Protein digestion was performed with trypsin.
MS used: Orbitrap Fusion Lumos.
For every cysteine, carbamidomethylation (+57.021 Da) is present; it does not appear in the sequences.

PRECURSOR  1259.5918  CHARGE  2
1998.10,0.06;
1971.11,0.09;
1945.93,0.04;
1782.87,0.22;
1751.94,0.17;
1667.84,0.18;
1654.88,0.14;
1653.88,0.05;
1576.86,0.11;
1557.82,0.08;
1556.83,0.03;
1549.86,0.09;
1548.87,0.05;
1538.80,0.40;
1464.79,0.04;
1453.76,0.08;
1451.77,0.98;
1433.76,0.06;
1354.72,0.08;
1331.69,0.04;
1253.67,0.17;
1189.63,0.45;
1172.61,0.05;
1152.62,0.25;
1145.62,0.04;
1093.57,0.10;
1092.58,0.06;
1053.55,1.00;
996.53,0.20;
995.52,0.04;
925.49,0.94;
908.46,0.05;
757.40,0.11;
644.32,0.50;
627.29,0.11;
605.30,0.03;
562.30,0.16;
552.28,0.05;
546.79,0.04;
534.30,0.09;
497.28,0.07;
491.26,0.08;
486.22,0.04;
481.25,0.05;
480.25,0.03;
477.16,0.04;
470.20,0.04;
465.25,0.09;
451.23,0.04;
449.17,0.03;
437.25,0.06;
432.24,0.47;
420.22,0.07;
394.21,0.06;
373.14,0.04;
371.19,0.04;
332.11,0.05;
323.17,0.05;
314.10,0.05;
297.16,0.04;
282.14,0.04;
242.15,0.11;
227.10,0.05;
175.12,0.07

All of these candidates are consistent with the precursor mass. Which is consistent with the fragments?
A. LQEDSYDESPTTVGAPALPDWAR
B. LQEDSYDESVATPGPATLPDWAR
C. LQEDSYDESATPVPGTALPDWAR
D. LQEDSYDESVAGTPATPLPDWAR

The peptide is LQEDSYDESPTTVGAPALPDWAR (A). How many b and y ions does each candidate match? 18 for A, 12 for B, 12 for C and 12 for D.

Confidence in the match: 99%
Ions assigned: y1 175.12, b2 242.15, internal GAPA 297.16, internal EDS-H2O 314.10, internal EDS 332.11, b3 371.19, internal QED 373.14, y3 432.24, internal PDWA 470.20, b4 486.22, y5-NH3 627.29, y5 644.32, y6 757.40, y8-NH3 908.46, y8 925.49, y9 996.53, y10 1053.55, y11 1152.62, y12 1253.67, y13 1354.72, y14-H2O 1433.76, y14 1451.77, y15 1538.80, y16 1667.84, y17 1782.87, y18 1945.93